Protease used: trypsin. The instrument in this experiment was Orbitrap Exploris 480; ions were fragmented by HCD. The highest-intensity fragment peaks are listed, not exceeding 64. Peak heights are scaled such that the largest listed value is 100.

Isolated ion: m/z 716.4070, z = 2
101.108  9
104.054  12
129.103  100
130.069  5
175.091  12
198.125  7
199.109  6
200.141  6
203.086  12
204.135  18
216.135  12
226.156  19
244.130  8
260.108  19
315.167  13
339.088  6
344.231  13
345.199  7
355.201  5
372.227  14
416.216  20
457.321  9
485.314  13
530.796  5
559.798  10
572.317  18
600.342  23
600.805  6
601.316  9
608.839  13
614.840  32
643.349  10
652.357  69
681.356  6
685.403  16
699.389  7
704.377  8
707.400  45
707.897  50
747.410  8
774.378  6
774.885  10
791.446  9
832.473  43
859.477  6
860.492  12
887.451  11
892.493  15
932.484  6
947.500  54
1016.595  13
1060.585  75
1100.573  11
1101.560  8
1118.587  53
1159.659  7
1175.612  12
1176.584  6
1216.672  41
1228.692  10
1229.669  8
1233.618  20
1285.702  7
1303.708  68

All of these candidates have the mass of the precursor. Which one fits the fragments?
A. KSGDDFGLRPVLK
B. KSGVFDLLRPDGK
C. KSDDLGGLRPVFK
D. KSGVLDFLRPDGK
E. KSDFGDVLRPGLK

D, KSGVLDFLRPDGK.

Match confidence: 0.99
Labelled peaks:
101.108,a(1)
129.103,y(1)-18
198.125,b(2)-18
199.109,b(2)-17
204.135,y(2)
216.135,b(2)
244.130,SGV internal
344.231,a(4)
355.201,b(4)-17
372.227,b(4)
416.216,y(4)
485.314,b(5)
530.796,y(9)^2+
572.317,y(5)
600.342,b(6)
608.839,y(11)^2+
614.840,b(11)^2+
643.349,b(12)^2+
652.357,y(12)^2+
685.403,y(6)
707.400,precursor-18^2+
707.897,precursor-17^2+
747.410,b(7)
832.473,y(7)
860.492,b(8)
947.500,y(8)
1016.595,b(9)
1060.585,y(9)
1159.659,y(10)
1216.672,y(11)
1228.692,b(11)
1285.702,b(12)
1303.708,y(12)